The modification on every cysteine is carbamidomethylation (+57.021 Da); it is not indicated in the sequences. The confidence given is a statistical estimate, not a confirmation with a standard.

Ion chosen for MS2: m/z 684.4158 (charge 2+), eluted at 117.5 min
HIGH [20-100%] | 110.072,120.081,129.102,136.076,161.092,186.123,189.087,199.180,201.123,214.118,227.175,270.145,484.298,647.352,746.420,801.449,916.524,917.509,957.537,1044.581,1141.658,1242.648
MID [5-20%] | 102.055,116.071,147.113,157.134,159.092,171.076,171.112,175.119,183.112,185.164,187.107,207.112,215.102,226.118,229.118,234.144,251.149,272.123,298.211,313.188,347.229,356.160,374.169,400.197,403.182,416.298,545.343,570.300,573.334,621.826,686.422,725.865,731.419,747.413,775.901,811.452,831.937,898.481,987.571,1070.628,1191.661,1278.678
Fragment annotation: 1141.658 is y10 | 199.180 is a2 | 957.537 is y8 | 227.175 is b2 | 801.449 is y7 | 1070.628 is y9 | 298.211 is b3 | 686.422 is y6 | 175.119 is y1 | 102.055 is Imm-E | 573.334 is y5
Assignment: IIAIK(+27.99)DLEVVAR
Match probability: 0.90
Other contenders: n/a
Mods: formylation on K5 | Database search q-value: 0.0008 | Neutral mass: 1366.817 Da | Order taken from the database: E8-A11

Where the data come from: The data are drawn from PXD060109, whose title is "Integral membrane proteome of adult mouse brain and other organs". Sampled organism(s): Mus musculus. Experimental condition: genotype: wild type; material: forebrain; extract: integral membrane fraction (carbonate-extracted); time: adult. The sample was digested using trypsin.